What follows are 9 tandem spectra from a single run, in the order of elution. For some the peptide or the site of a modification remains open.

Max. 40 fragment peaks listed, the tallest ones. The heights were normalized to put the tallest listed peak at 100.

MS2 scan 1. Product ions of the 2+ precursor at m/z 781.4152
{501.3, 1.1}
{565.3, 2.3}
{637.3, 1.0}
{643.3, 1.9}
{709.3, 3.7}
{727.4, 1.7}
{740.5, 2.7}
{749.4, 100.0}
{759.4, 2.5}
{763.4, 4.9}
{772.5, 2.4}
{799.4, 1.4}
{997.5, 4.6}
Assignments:
m/z 997.5: y10
m/z 565.3: b3
m/z 763.4: b5
m/z 772.5: prec-H2O++
Assignment: (tmt)-STM(ox)PTPGNTAALR
Confidence in the match: tentative, 60%
Alternatives: something else - tentative, 40%

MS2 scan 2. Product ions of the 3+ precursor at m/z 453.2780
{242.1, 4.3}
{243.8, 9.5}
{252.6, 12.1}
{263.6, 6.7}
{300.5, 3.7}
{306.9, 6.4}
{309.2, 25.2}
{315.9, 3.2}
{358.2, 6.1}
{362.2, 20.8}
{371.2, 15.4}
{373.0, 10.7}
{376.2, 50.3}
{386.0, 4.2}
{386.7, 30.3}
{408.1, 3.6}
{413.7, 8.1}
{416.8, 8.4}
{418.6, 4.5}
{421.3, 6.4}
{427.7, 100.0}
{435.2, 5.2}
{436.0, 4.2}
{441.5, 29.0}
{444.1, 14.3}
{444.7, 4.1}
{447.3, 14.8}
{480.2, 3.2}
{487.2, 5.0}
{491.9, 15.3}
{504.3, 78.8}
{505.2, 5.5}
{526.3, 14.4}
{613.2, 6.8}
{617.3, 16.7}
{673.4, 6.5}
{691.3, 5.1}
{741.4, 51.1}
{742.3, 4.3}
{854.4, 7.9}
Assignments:
m/z 376.2: y1
m/z 504.3: y2
m/z 252.6: y2++
m/z 617.3: y3
m/z 309.2: y3++
m/z 373.0: y4++
m/z 416.8: y5++
m/z 526.3: b3
m/z 613.2: b4
m/z 741.4: b5
m/z 371.2: b5++
m/z 854.4: b6
m/z 427.7: b6++
m/z 487.2: y2-NH3
m/z 362.2: b5-H2O++
m/z 491.9: b7++ or y7-H2O++
m/z 447.3: prec-H2O+++
m/z 505.2: y2 13C
m/z 742.3: b5 13C
Assignment: (tmt)-QPASQLQK(tmt)
Confidence in the match: confident, 99%
Modified residues: a TMT 6/10/11-plex tag on the N-terminus and a TMT 6/10/11-plex tag on K8; Calculated mass: 1356.8131 Da; Intensity explained: 73%; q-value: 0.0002; Stretches of unproven order: Q1-A3

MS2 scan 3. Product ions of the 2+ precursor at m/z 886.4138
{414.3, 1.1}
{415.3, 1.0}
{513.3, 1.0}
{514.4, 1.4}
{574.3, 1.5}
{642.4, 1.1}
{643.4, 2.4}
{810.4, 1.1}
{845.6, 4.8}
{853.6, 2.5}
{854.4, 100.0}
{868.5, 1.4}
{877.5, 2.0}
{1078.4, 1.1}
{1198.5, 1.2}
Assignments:
m/z 574.3: b3
m/z 1078.4: b7
m/z 877.5: prec-H2O++
Assignment: (tmt)-NTEMC(cam)NVM(ox)MQLR
Confidence in the match: doubtful, 30%
Alternatives: (tmt)-NTEMC(cam)NVMM(ox)QLR - doubtful, 25%; something else - tentative, 45%
Same sequence; the site is what is uncertain.

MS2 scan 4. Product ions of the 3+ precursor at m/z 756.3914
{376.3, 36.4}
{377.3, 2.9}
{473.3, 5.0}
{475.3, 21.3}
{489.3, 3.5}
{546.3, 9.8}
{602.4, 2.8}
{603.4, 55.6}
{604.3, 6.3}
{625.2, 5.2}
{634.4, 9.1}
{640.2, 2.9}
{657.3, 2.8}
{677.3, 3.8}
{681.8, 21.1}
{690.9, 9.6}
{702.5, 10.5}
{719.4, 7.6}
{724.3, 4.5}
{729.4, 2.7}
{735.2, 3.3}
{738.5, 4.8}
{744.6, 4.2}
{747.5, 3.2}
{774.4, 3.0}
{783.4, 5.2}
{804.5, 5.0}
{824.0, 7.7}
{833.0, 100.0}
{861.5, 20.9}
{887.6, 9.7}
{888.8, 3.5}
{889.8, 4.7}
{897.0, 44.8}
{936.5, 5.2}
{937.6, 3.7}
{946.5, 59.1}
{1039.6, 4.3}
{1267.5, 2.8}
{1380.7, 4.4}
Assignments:
m/z 376.3: y1
m/z 475.3: y2
m/z 546.3: y3
m/z 603.4: y4
m/z 702.5: y5
m/z 887.6: y7
m/z 677.3: b5
m/z 936.5: b7
m/z 1267.5: b10
m/z 634.4: b10++
m/z 1380.7: b11
m/z 690.9: b11++
m/z 719.4: b12++
m/z 783.4: b13++
m/z 833.0: b14++
m/z 861.5: b15++
m/z 897.0: b16++
m/z 946.5: b17++
m/z 657.3: y11-H2O++
m/z 625.2: b10-H2O++
m/z 681.8: b11-H2O++
m/z 774.4: b13-H2O++
m/z 824.0: b14-H2O++
m/z 377.3: y1 13C
m/z 604.3: y4 13C
m/z 888.8: y7 13C
Assignment: (tmt)-SDSSAC(cam)VDDTLGQVGAVK(tmt)
Confidence in the match: confident, 99%
Modified residues: a TMT 6/10/11-plex tag on the N-terminus, carbamidomethylation on C6 and a TMT 6/10/11-plex tag on K18; Calculated mass: 2266.1517 Da; Intensity explained: 90%; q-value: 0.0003; Stretches of unproven order: S1-A5, C6-V7, D8-T10

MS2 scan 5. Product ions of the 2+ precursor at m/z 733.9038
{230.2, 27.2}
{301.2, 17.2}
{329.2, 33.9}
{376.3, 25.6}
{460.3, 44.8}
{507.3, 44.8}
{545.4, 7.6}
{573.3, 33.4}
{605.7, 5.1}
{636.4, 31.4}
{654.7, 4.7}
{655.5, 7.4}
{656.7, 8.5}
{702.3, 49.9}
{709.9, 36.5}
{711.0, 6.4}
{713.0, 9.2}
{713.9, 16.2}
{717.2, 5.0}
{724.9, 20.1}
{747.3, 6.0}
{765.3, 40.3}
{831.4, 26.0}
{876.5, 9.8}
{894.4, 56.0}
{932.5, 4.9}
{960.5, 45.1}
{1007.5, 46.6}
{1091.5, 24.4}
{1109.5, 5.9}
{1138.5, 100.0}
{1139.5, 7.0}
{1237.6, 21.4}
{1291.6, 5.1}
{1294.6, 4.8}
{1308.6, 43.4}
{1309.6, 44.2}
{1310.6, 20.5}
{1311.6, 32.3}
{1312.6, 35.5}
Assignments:
m/z 376.3: y1
m/z 507.3: y2
m/z 636.4: y3
m/z 765.3: y4
m/z 894.4: y5
m/z 1007.5: y6
m/z 1138.5: y7
m/z 329.2: b1
m/z 460.3: b2
m/z 573.3: b3
m/z 702.3: b4
m/z 831.4: b5
m/z 960.5: b6
m/z 1091.5: b7
m/z 747.3: y4-H2O
m/z 301.2: a1
m/z 545.4: a3
m/z 932.5: a6
m/z 724.9: prec-H2O++
m/z 1139.5: y7 13C
Assignment: (tmt)-VMIEEEMK(tmt)
Confidence in the match: confident, 99%
Modified residues: a TMT 6/10/11-plex tag on the N-terminus and a TMT 6/10/11-plex tag on K8; Calculated mass: 1465.7926 Da; Intensity explained: 66%; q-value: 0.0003; Stretches of unproven order: none

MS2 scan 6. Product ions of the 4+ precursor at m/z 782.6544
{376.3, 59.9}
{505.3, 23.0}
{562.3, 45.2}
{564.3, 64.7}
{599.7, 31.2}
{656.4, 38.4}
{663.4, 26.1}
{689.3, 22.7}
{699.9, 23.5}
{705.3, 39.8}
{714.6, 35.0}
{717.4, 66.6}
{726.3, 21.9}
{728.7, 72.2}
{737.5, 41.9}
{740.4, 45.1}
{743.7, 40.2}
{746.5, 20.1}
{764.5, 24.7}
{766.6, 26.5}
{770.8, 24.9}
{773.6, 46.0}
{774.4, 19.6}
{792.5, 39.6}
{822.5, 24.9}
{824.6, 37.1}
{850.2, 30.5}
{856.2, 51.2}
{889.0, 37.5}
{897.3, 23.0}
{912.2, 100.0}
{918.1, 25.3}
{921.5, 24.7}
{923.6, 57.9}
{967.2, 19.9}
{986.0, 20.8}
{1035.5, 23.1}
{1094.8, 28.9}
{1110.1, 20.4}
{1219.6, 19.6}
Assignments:
m/z 376.3: y1
m/z 562.3: y2
m/z 663.4: y3
m/z 792.5: y4
m/z 897.3: y14++
m/z 824.6: b13++
m/z 889.0: b14++
m/z 923.6: b15-H2O++
m/z 967.2: b16-H2O++
m/z 1110.1: b19-H2O++
Assignment: (tmt)-DNLELPSAEHQAIESSQASVETWK(tmt)
Confidence in the match: fairly confident, 90%
Modified residues: a TMT 6/10/11-plex tag on the N-terminus and a TMT 6/10/11-plex tag on K24; Calculated mass: 3126.5875 Da; Intensity explained: 25%; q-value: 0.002; Stretches of unproven order: D1-H10, Q11-I13, S15-V20

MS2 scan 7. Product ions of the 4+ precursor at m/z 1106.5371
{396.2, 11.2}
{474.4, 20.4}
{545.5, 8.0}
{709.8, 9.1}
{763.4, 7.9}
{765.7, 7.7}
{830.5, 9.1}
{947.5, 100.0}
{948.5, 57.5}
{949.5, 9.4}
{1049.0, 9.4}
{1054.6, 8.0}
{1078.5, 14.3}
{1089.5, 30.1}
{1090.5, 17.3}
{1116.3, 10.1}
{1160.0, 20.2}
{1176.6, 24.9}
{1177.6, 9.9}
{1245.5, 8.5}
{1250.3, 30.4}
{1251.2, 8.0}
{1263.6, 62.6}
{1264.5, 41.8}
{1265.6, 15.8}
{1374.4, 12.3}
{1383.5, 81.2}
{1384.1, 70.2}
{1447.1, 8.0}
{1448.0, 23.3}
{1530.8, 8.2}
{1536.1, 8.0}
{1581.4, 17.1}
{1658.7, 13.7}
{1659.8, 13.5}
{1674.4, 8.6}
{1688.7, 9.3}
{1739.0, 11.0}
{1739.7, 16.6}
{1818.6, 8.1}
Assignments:
m/z 763.4: y5
m/z 947.5: y7
m/z 474.4: y7++
m/z 1078.5: y8
m/z 1383.5: y24++
m/z 1447.1: y25++
m/z 1089.5: b8
m/z 545.5: b8++
m/z 1263.6: b10
m/z 1530.8: b13
m/z 765.7: b13++
m/z 1658.7: b14
m/z 1250.3: b22++
m/z 1739.0: b31++
m/z 1245.5: b10-H2O
m/z 1176.6: b9 or y20++
m/z 948.5: y7 13C
m/z 1090.5: b8 13C
m/z 1264.5: b10 13C
m/z 1659.8: b14 13C
Assignment: (tmt)-NQMGDSNISSPGLQPSTQLSNLGSTETLEEMPSGSQDK(tmt)
Confidence in the match: tentative, 60%
Alternatives: something else - tentative, 40%

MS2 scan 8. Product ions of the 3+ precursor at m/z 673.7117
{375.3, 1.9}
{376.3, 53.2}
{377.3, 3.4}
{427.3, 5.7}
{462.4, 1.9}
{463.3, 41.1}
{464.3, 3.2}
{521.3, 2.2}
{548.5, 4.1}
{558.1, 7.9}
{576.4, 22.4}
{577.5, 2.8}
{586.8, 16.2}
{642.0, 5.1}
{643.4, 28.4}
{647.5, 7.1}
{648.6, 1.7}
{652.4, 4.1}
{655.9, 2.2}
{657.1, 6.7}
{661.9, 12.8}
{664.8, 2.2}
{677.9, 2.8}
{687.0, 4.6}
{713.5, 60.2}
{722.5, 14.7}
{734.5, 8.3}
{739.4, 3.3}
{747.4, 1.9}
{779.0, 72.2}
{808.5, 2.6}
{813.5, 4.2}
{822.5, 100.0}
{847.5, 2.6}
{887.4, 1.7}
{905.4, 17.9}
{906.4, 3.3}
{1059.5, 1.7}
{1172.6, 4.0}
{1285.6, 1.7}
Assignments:
m/z 376.3: y1
m/z 463.3: y2
m/z 576.4: y3
m/z 647.5: y4
m/z 734.5: y5
m/z 847.5: y6
m/z 558.1: y9++
m/z 747.4: b5
m/z 905.4: b7
m/z 1059.5: b9
m/z 1172.6: b10
m/z 586.8: b10++
m/z 1285.6: b11
m/z 643.4: b11++
m/z 687.0: b12++
m/z 722.5: b13++
m/z 779.0: b14++
m/z 822.5: b15++
m/z 521.3: b9-H2O++
m/z 677.9: b12-H2O++
m/z 713.5: b13-H2O++
m/z 813.5: b15-H2O++
m/z 377.3: y1 13C
m/z 464.3: y2 13C
m/z 577.5: y3 13C
m/z 648.6: y4 13C
m/z 906.4: b7 13C
Assignment: (tmt)-GMEEASAPGIISALSK(tmt)
Confidence in the match: confident, 99%
Modified residues: a TMT 6/10/11-plex tag on the N-terminus and a TMT 6/10/11-plex tag on K16; Calculated mass: 2018.1124 Da; Intensity explained: 90%; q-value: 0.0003; Stretches of unproven order: G1-A5, S6-A7, P8-G9

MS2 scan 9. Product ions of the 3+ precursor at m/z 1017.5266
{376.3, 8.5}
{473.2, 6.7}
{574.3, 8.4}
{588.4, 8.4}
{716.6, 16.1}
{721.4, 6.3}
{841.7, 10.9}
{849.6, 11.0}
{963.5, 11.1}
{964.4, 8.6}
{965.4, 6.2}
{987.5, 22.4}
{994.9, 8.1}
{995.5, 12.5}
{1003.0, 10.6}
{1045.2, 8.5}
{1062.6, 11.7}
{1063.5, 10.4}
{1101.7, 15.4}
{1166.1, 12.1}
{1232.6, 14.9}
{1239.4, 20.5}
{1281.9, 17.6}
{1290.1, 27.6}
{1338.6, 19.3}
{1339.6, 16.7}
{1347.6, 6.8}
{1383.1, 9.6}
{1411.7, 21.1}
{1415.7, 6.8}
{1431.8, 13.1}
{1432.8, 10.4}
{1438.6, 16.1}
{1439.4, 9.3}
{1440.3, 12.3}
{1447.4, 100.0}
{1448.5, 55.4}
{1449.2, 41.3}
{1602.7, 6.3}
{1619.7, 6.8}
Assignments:
m/z 376.3: y1
m/z 588.4: y3
m/z 1431.8: y10
m/z 716.6: y10++
m/z 841.7: y12++
m/z 994.9: y14++
m/z 1101.7: y16++
m/z 1166.1: y17++
m/z 1239.4: y18++
m/z 1290.1: y19++
m/z 1383.1: y21++
m/z 473.2: b3
m/z 574.3: b4
m/z 721.4: b5
m/z 849.6: b6
m/z 963.5: b7
m/z 1062.6: b8
m/z 1619.7: b12
m/z 1281.9: b20++
m/z 1338.6: b21++
m/z 1438.6: b11-H2O
m/z 1602.7: b12-NH3
m/z 964.4: b7 13C
m/z 1432.8: y10 13C
m/z 1439.4: b11-H2O 13C
Assignment: (tmt)-GSVTFQNVC(cam)FSYPC(cam)RPGFEVLK(tmt)
Confidence in the match: confident, 99%
Modified residues: a TMT 6/10/11-plex tag on the N-terminus, carbamidomethylation on C9, carbamidomethylation on C14 and a TMT 6/10/11-plex tag on K22; Calculated mass: 3049.5560 Da; Intensity explained: 46%; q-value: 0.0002; Stretches of unproven order: S2-V3, C9-F10, S11-Y12, P13-E19

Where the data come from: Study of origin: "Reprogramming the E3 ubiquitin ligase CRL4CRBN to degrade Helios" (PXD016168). The sample originates from Homo sapiens. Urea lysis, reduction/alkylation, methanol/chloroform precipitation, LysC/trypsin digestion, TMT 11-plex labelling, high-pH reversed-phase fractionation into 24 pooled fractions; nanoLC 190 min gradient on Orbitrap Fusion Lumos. The sample: run type: fraction series; strain: Jurkat; material: cells; health: T-cell acute lymphoblastic leukemia cell line; time: 4 hours; tmt channels: vehicle (DMSO) x3, ALV1 1 µM, ALV2 1 µM; fraction: 5. Cleaved with trypsin. The measurements used Orbitrap Fusion Lumos as the mass spectrometer and CID for fragmentation. Expect fragment mass errors of up to 0.5 m/z.